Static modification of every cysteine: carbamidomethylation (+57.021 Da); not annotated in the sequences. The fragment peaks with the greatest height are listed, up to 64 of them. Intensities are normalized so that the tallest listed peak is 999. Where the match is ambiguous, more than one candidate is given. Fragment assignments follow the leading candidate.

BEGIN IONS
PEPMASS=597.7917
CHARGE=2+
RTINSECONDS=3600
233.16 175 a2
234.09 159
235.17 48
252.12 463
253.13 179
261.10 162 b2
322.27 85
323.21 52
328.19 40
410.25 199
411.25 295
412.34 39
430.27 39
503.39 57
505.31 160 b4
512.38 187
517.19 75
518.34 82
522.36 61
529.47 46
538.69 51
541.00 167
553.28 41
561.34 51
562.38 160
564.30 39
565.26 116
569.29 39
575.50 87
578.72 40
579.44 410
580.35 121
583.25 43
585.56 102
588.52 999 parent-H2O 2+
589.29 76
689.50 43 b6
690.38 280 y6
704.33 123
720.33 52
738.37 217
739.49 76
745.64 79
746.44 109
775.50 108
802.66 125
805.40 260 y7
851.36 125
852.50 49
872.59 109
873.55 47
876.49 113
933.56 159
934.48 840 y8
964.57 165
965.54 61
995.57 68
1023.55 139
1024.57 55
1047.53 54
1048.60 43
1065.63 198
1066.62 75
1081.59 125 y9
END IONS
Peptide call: IFEDPSTSYK(+8.01) (prob. 0.99)
PTMs: a heavy SILAC label on K10; Chemical formula: C48[13C]6H79N9[15N]2O19; Calculated monoisotopic mass: 1193.5696 Da; Precursor mass error: -0.6 ppm; Explained intensity: 34%; Backbone bonds with an ion: 5 of 9; Measured neutral mass: 1193.569 Da; Order not shown by the fragments: P5-S6, T7-K10

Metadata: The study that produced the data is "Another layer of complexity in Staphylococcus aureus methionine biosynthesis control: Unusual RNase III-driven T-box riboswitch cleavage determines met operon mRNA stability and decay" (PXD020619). Sample species: Staphylococcus aureus subsp. aureus str. Newman. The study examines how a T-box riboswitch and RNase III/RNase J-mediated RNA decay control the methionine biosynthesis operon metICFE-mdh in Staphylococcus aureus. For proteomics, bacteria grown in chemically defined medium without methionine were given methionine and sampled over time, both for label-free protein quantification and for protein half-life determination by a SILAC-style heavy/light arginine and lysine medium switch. Enzyme: trypsin. For these spectra the fragmentation method was CID. The fragment scans are low resolution (about ±0.5 m/z).